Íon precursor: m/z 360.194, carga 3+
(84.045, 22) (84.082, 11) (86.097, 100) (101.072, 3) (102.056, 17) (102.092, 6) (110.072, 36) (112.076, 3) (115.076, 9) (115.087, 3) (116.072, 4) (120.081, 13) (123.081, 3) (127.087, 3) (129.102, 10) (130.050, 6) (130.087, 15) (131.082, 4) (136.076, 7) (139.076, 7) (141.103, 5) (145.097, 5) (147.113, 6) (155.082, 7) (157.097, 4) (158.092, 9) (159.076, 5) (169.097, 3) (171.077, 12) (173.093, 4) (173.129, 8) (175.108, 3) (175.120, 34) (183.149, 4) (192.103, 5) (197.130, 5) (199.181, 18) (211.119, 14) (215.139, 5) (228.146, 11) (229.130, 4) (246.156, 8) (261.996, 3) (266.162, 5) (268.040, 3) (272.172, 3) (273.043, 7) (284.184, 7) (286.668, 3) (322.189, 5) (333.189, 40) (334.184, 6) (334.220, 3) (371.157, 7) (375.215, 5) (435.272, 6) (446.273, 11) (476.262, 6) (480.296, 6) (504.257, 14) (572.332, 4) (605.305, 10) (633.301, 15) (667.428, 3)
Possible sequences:
1) ARFEELSAR, 99%
Elemental formula: C46H75N15O15 | Calculated monoisotopic mass: 1077.5567 Da | Bond coverage: 7 of 8 | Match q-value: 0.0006 | From protein: Putative Tol-Pal system protein YbgF (NITMOv2_3693, A0A0K2GGJ8) | Residues: 75-83 | Protein's organism: Nitrospira moscoviensis | Stretches of unproven order: A1-R2
Annotated peaks: E-H2O immonium = 84.05, L/I immonium = 86.10, E immonium = 102.06, F immonium = 120.08, internal SA-CO = 131.08, y1-NH3 = 158.09, internal SA = 159.08, y1 = 175.12, b2-NH3 = 211.12, b2 = 228.15, y2-NH3 = 229.13, y2 = 246.16, y3 = 333.19, b3 = 375.22, y4 = 446.27, a4 = 476.26, b4 = 504.26, a5 = 605.31, b5 = 633.30

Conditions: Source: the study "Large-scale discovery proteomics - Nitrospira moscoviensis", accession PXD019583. The analysed material came from Nitrospira moscoviensis. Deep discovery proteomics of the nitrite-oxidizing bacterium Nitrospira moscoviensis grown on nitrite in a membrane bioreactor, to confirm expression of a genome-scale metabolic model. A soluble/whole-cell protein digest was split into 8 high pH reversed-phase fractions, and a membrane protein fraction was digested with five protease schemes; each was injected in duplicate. Sample details: strain: M-1; genome: NZ_CP011801.1; material: cells; medium: NOB mineral salts medium with nitrite; setting: membrane bioreactor, steady state; extract: membrane protein fraction (DDM solubilised). Enzymatic digestion was performed using trypsin. Tandem mass spectra were obtained on Q Exactive.